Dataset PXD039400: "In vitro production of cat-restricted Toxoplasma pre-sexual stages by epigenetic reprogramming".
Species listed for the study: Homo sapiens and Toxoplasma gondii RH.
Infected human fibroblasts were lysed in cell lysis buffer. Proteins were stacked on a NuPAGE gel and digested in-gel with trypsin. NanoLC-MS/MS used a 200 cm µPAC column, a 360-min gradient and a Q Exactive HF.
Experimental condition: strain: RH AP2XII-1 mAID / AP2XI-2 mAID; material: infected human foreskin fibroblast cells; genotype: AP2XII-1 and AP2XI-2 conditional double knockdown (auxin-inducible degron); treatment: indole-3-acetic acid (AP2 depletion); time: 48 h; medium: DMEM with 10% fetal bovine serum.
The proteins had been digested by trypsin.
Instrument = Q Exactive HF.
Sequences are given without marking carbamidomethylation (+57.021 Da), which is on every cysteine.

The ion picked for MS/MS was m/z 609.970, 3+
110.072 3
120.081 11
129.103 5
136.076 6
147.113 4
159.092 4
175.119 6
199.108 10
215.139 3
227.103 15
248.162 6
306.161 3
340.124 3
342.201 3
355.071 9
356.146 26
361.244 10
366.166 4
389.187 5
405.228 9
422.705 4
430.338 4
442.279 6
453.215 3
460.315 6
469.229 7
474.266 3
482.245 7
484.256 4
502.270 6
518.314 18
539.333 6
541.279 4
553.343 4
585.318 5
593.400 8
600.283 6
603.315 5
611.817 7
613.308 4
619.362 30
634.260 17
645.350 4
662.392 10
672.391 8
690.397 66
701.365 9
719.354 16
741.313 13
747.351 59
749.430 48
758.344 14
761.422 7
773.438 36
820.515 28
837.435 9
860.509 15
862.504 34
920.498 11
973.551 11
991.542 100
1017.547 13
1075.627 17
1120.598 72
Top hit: FFSHDLPFM[+15.9949]ATLVMR
Match confidence: very high
Mods: oxidation on M9
Chemical formula: C85H126N20O21S2
Bond coverage: 10 of 14
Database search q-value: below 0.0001
Order not fixed by the main ion series: F1-D5
Fragment annotation:
110.072 → immonium H
120.081 → immonium F
175.119 → y(1)
306.161 → y(2)
340.124 → internal-SHD
405.228 → y(3)
422.705 → b(7)++
518.314 → y(4)
541.279 → y(9)++
619.362 → y(5)
634.260 → b(5)
672.391 → y(6)-H2O
690.397 → y(6)
719.354 → a(6)
747.351 → b(6)
773.438 → y(7)-CH4SO
837.435 → y(7)